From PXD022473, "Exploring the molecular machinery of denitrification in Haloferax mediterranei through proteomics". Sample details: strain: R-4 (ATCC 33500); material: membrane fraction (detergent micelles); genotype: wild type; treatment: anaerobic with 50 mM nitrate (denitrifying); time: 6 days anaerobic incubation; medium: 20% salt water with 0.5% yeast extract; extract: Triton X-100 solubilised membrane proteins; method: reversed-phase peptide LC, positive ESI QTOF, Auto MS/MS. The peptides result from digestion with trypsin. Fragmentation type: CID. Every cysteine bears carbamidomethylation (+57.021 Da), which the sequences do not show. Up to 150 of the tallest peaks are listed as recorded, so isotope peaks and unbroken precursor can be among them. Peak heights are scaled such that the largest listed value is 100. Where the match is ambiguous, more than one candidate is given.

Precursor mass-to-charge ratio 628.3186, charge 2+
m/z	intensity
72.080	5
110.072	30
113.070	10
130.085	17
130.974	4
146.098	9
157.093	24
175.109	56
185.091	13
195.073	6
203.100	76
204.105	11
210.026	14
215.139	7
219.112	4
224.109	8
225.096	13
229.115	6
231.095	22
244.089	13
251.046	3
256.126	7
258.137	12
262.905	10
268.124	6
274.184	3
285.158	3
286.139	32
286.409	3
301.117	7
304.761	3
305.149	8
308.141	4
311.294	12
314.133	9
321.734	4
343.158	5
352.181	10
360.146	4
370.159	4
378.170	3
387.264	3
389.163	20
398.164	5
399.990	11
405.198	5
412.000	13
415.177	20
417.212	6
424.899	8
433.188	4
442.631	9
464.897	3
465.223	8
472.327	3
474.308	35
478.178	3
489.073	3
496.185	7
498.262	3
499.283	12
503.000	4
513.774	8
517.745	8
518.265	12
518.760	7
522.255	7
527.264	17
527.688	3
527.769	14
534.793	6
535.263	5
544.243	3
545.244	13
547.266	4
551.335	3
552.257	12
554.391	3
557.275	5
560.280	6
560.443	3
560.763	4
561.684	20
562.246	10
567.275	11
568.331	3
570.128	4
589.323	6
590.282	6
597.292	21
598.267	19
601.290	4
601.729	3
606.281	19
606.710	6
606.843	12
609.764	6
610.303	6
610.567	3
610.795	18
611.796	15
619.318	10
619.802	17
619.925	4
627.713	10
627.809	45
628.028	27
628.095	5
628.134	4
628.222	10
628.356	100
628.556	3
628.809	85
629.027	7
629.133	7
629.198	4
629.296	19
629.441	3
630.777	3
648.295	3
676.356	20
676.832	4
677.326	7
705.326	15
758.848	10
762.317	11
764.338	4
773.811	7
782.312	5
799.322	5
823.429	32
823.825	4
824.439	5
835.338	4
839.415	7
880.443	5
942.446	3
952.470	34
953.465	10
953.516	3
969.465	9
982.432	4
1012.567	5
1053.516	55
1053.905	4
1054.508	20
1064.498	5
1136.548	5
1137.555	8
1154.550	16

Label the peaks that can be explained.
274.18 -> y2 +VR, 387.26 -> y3 +L, 474.31 -> y4 +S, 589.32 -> y5 +D, 676.36 -> y6 +S, 823.43 -> y7 +F, 952.47 -> y8 +E, 1053.52 -> y9 +T, 527.26 -> y9^2, 1154.55 -> y10 +T, 203.10 -> b2 +TT, 433.19 -> b4 +TE, 782.31 -> b7 +FSD, 982.43 -> b9 +SL, 518.27 -> y9-18^2, 518.76 -> y9-17^2, 1136.55 -> y10-18, 1137.56 -> y10-17, 185.09 -> b2-18, 286.14 -> b3-18, 415.18 -> b4-18, 562.25 -> b5-18, 175.11 -> a2, 405.20 -> a4, 619.32 -> precursor-18^2, 619.80 -> precursor-17^2, 231.10 -> int. TE, 72.08 -> immonium V, 204.11 -> b2+i, 527.77 -> y9^2+i, 824.44 -> y7+i, 953.47 -> y8+i

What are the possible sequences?
TTTEFSDSLVR
ID confidence: 90%

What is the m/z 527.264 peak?
m/z: 527.264 | Ion: y9^2 | Description: the last 9 residues (TEFSDSLVR), charge 2+

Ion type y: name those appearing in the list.
y2, y3, y4, y5, y6, y7, y8, y9 and y10.

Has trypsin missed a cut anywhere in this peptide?
No missed cleavages.